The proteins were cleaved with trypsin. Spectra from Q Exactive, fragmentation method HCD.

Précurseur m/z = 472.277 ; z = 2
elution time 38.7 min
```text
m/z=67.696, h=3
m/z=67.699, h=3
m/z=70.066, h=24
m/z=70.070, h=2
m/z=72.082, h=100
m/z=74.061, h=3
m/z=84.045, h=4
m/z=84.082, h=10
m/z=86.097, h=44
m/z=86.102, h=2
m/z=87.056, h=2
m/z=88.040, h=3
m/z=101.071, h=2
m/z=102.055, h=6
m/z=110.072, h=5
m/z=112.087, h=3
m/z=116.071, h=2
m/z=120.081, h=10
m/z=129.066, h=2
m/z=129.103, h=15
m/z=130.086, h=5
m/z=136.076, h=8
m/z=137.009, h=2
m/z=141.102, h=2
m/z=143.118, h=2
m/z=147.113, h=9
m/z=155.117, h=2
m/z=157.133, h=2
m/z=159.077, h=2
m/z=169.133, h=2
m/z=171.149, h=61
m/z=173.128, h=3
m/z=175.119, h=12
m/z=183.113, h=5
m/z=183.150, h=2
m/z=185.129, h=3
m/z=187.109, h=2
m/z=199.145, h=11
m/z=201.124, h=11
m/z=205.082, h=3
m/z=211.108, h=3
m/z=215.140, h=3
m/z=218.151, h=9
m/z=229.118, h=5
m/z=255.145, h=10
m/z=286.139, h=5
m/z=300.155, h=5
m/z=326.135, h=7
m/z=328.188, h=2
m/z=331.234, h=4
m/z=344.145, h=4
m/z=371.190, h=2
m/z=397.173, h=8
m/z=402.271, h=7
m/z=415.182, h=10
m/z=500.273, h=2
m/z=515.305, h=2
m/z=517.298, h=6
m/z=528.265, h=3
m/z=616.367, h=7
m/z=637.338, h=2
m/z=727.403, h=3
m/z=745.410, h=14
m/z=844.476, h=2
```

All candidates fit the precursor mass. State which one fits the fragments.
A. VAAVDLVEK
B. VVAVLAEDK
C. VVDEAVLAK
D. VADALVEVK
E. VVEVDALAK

E fits best.

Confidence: near certain, 99%
Peak labels:
72.082 imm V
84.045 imm E-H2O
84.082 imm K-NH3
86.097 imm L/I
88.040 imm D
102.055 imm E
129.103 y1-H2O
130.086 y1-NH3
147.113 y1
157.133 int AL-CO
171.149 a2
185.129 int AL
199.145 b2
201.124 y2-NH3
211.108 int VE-H2O
218.151 y2
229.118 int VE
286.139 int VDA
300.155 int DAL
326.135 int EVD-H2O
328.188 b3
331.234 y3
344.145 int EVD
371.190 int DALA
402.271 y4
415.182 int EVDA
500.273 y5-NH3
517.298 y5
616.367 y6
727.403 y7-H2O
745.410 y7
844.476 y8